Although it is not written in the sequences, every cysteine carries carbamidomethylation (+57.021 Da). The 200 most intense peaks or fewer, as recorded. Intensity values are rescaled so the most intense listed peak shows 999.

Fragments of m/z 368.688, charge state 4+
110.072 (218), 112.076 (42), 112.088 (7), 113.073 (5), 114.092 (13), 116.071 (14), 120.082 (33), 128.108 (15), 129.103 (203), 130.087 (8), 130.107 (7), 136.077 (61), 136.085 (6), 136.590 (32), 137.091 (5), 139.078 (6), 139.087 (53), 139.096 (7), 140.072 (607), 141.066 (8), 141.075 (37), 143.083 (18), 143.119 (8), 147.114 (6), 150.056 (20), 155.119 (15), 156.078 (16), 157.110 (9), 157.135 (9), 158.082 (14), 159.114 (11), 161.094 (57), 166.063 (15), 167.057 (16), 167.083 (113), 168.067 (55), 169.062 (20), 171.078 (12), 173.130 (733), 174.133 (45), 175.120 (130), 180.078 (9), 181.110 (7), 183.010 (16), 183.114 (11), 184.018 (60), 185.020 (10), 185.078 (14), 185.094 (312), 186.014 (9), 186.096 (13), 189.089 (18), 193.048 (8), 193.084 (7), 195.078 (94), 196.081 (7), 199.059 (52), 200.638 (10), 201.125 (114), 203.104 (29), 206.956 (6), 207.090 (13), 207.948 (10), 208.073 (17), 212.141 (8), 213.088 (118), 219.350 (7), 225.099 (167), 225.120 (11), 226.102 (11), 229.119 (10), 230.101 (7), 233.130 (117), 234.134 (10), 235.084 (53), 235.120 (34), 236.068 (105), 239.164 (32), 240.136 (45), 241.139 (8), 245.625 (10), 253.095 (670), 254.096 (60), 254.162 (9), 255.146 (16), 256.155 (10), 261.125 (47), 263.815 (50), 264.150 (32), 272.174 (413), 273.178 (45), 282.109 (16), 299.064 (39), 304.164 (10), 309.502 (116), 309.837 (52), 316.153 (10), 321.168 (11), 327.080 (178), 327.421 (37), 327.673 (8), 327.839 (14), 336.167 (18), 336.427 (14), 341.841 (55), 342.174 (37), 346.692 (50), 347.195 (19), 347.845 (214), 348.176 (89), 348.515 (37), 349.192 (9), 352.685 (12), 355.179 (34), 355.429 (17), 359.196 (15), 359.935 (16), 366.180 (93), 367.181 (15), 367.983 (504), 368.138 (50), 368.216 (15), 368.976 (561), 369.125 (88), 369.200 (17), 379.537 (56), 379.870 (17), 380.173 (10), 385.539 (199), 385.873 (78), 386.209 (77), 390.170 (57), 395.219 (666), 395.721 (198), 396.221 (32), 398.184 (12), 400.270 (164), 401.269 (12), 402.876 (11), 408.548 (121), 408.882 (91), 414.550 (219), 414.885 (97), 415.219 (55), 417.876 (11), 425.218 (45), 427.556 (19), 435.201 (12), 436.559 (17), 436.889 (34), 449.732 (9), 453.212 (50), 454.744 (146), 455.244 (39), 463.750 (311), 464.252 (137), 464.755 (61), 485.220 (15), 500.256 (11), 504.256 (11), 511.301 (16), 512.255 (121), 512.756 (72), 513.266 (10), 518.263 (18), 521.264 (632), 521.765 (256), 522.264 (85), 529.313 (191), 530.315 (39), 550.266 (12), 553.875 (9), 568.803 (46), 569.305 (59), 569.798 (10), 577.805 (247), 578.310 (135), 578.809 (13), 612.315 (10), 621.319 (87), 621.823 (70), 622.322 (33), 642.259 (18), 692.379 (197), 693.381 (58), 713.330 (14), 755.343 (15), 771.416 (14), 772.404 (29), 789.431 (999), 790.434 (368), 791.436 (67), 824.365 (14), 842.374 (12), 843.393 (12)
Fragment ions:
110.072 → imm H
112.088 → imm R-NH3
136.077 → imm Y
136.590 → y(2) 2+
137.091 → y(2) 2+ isotope
157.110 → y(1)-H2O
161.094 → int. TS-CO
171.078 → int. TS-H2O
173.130 → int. SL-CO
174.133 → int. SL-CO isotope
175.120 → y(1)
183.114 → int. SL-H2O
189.089 → int. TS
200.638 → y(3) 2+
201.125 → int. SL
203.104 → a(2)
213.088 → b(2)-H2O
225.099 → int. DH-CO
226.102 → int. DH-CO isotope
229.119 → int. LD
233.130 → int. PY-CO
234.134 → int. PY-CO isotope
235.120 → int. HP
253.095 → int. DH
254.096 → int. DH isotope
254.162 → y(2)-H2O
255.146 → y(2)-NH3
256.155 → y(4)-H2O 2+
261.125 → int. PY
263.815 → y(6) 3+
264.150 → y(6) 3+ isotope
272.174 → y(2)
273.178 → y(2) isotope
309.502 → y(7) 3+
309.837 → y(7) 3+ isotope
316.153 → int. SLD
336.427 → y(11) 4+
346.692 → y(5) 2+
347.195 → y(5) 2+ isotope
347.845 → y(8) 3+
348.176 → y(8) 3+ isotope
366.180 → int. LDH
367.181 → int. LDH isotope
385.539 → y(9) 3+
385.873 → y(9) 3+ isotope
386.209 → y(9) 3+ 2nd isotope
390.170 → int. PYE
395.219 → y(6) 2+
395.721 → y(6) 2+ isotope
396.221 → y(6) 2+ 2nd isotope
398.184 → int. HPY
400.270 → y(3)
401.269 → y(3) isotope
414.550 → y(10) 3+
414.885 → y(10) 3+ isotope
415.219 → y(10) 3+ 2nd isotope
453.212 → int. SLDH
454.744 → y(7)-H2O 2+
455.244 → y(7)-H2O 2+ isotope
463.750 → y(7) 2+
464.252 → y(7) 2+ isotope
464.755 → y(7) 2+ 2nd isotope
511.301 → y(4)-H2O
512.255 → y(8)-H2O 2+
512.756 → y(8)-H2O 2+ isotope
518.263 → int. PYEK
521.264 → y(8) 2+
521.765 → y(8) 2+ isotope
522.264 → y(8) 2+ 2nd isotope
529.313 → y(4)
530.315 → y(4) isotope
568.803 → y(9)-H2O 2+
569.305 → y(9)-H2O 2+ isotope
577.805 → y(9) 2+
578.310 → y(9) 2+ isotope
578.809 → y(9) 2+ 2nd isotope
612.315 → y(10)-H2O 2+
621.319 → y(10) 2+
621.823 → y(10) 2+ isotope
622.322 → y(10) 2+ 2nd isotope
692.379 → y(5)
693.381 → y(5) isotope
771.416 → y(6)-H2O
772.404 → y(6)-NH3
789.431 → y(6)
790.434 → y(6) isotope
791.436 → y(6) 2nd isotope
Candidates, best first: {"ETSLDHPYEKPR": 0.99}
PTMs: none
Chemical formula: C64H98N18O22
Matched intensity: 69%
Bond coverage: 11 of 11
Protein match: Innate immunity activator protein (INAVA, Q3KP66)
Position in protein: 326-337
Species: Homo sapiens
Measured neutral mass: 1470.723 Da
Stretches of unproven order: none

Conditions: organism=Homo sapiens. Proteolytic enzyme: trypsin. The spectra were recorded with HCD fragmentation.